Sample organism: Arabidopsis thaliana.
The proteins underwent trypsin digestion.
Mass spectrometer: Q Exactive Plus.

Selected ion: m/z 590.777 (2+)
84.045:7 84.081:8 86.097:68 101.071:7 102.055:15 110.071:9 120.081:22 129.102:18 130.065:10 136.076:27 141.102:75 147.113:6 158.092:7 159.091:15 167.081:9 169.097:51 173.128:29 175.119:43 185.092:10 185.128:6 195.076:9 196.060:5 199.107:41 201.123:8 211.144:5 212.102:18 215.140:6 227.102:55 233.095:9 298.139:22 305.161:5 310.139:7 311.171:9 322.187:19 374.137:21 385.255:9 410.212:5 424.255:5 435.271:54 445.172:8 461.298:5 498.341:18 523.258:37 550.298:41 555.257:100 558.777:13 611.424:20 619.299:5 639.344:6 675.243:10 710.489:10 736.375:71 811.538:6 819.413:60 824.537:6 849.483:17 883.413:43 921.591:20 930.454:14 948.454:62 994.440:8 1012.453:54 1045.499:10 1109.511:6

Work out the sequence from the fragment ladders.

In neutral form, the 2+ precursor at m/z 590.777 has a mass of 1179.539 Da.

The y ions, taken from the C-terminus, build up from water plus a proton (19.018):
y1 175.119: +156.101 = R
y2 322.187: +147.068 = F
y3 435.271: +113.084 = L/I
y4 550.298: +115.027 = D
y5 736.375: +186.077 = W
y6 883.413: +147.038 = M(+15.99)
y7 1012.453: +129.040 = E
y8 1109.511: +97.058 = P
Spacing between the final y ion and MH+: 71.04 = A

Reading the b ions from the N-terminus, with a proton (1.007) as the start:
b2 169.097: +168.090 = a gap that could be A + P
b3 298.139: +129.042 = E
b4 445.172: +147.033 = M(+15.99)

Result: APEM[Oxidation]WDLFR, 1179.538 Da (calculated). The ladders do not distinguish L from I.

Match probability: 99%
Assigned peaks: 555.257 -> y8++, 141.102 -> a2, 736.375 -> y5, 86.097 -> imm(L/I), 948.454 -> y7-CH4SO, 819.413 -> y6-CH4SO, 227.102 -> PE internal, 435.271 -> y3, 1012.453 -> y7, 169.097 -> b2, 175.119 -> y1, 883.413 -> y6, 550.298 -> y4, 199.107 -> PE-CO internal, 523.258 -> y8-CH4SO++, 298.139 -> b3, 120.081 -> imm(F), 374.137 -> PEM[Oxidation] internal, 322.187 -> y2, 102.055 -> imm(E), 159.091 -> imm(W), 558.777 -> parent-CH4SO++, 675.243 -> PEM[Oxidation]WD internal, 445.172 -> b4, 994.440 -> y7-H2O, 158.092 -> y1-NH3, 84.045 -> imm(E-H2O), 1109.511 -> y8, 305.161 -> y2-NH3